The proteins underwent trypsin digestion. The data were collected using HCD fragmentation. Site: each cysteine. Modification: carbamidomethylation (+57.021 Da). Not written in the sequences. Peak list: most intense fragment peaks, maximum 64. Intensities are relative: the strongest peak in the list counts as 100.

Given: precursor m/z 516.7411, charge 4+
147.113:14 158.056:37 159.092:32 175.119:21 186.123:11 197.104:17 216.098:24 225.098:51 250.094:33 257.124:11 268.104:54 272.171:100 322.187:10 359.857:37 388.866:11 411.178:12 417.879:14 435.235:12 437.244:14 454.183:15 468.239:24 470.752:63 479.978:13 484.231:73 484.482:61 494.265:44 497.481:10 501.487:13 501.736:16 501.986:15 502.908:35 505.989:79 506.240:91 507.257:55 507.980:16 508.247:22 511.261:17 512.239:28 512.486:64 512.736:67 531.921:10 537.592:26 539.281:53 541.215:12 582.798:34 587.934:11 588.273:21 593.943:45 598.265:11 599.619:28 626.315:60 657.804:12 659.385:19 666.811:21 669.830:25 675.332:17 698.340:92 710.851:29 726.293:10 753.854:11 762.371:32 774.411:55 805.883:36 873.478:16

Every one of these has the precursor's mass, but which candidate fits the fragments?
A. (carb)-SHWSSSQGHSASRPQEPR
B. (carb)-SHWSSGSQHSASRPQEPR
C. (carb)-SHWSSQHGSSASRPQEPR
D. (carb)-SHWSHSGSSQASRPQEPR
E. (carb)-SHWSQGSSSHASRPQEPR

Option: E; peptide: (carb)-SHWSQGSSSHASRPQEPR. Matched b and y ions per candidate: 16 for A, 15 for B, 13 for C, 13 for D and 20 for E.

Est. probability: 0.99
What each peak is:
175.119 → y1
272.171 → y2
435.235 → y7²⁺
470.752 → y8²⁺
539.281 → y9²⁺
359.857 → y9³⁺
582.798 → y10²⁺
388.866 → y10³⁺
417.879 → y11³⁺
669.830 → y12²⁺
698.340 → y13²⁺
762.371 → y14²⁺
805.883 → y15²⁺
537.592 → y15³⁺
599.619 → y16³⁺
484.231 → y17⁴⁺
268.104 → b2
454.183 → b3
541.215 → b4
726.293 → b6
598.265 → b16³⁺
511.261 → y4-H2O
753.854 → y14-NH3²⁺
250.094 → b2-H2O
512.239 → prec-H2O⁴⁺
512.486 → prec-NH3⁴⁺
197.104 → internal SH-CO
216.098 → internal SQ
225.098 → internal SH
411.178 → internal HWS
159.092 → imm. W
484.482 → y17⁴⁺ M+1
512.736 → prec-NH3⁴⁺ M+1